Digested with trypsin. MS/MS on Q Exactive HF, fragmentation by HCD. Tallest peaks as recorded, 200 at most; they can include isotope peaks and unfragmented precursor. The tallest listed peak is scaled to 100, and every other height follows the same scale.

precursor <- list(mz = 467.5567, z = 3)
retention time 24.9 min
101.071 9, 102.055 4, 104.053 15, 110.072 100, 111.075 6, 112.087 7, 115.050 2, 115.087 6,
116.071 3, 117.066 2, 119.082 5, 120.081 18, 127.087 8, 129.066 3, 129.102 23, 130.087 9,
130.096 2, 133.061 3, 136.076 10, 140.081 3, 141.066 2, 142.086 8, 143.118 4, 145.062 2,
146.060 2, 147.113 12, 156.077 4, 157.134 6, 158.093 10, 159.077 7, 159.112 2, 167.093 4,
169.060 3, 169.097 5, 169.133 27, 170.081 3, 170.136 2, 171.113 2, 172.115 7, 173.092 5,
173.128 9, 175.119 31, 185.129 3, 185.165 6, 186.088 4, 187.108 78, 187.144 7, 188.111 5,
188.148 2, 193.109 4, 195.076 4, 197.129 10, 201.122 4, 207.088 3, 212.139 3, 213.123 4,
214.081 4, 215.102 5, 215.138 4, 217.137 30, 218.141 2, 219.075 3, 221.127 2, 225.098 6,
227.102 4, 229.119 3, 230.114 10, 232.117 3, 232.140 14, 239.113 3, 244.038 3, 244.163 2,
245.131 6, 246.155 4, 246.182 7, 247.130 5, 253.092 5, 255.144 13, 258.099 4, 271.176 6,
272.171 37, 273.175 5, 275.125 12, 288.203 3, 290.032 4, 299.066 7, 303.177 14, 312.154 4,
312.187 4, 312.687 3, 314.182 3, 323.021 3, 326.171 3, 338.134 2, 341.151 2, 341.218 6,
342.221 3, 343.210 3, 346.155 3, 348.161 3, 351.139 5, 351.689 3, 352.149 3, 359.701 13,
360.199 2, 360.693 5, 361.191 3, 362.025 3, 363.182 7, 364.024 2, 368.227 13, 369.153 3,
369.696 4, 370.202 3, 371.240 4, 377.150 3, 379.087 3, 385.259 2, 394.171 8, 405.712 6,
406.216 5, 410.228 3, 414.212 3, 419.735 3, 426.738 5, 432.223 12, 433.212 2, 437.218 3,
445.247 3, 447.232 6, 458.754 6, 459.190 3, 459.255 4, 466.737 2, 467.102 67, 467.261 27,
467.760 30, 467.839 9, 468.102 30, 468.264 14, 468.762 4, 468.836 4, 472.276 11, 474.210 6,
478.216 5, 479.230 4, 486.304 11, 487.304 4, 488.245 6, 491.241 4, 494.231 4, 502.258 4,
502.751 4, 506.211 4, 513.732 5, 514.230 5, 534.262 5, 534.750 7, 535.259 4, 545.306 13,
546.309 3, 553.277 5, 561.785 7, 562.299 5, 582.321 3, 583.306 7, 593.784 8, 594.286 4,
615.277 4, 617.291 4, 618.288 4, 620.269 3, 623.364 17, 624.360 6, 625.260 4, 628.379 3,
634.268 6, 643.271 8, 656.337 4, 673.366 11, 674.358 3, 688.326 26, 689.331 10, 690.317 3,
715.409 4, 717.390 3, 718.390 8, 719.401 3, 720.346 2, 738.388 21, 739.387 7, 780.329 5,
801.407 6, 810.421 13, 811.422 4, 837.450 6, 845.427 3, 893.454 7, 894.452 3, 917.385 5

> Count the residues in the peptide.
It has 12 residues.

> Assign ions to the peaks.
175.12 = y1 +R, 246.16 = y2 +A, 303.18 = y3 +G, 432.22 = y4 +E, 545.31 = y5 +L, 673.37 = y6 +Q, 810.42 = y7 +H, 405.71 = y7^2+, 479.23 = y8^2+ +M(+15.99), 593.78 = y10^2+ +TQ, 215.10 = b2 +DV, 158.09 = y1-NH3, 414.21 = y4-H2O, 656.34 = y6-NH3, 893.45 = y8-CH4SO, 447.23 = y8-CH4SO^2+, 534.26 = y9-H2O^2+, 534.75 = y9-NH3^2+, 561.79 = y10-CH4SO^2+, 187.11 = a2, 377.15 = internal TQM(+15.99), 101.07 = imm Q, 102.06 = imm E, 104.05 = imm M, 110.07 = imm H, 112.09 = imm R-NH3, 111.08 = imm H 13C, 188.11 = a2 13C, 406.22 = y7^2+ 13C, 546.31 = y5 13C, 594.29 = y10^2+ 13C, 811.42 = y7 13C, 894.45 = y8-CH4SO 13C

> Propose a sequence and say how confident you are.
DVTQM(+15.99)HQLEGAR
Confidence: firm, 99%

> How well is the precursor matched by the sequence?
That is an error of -2.2 ppm, since the calculated m/z is 467.5577.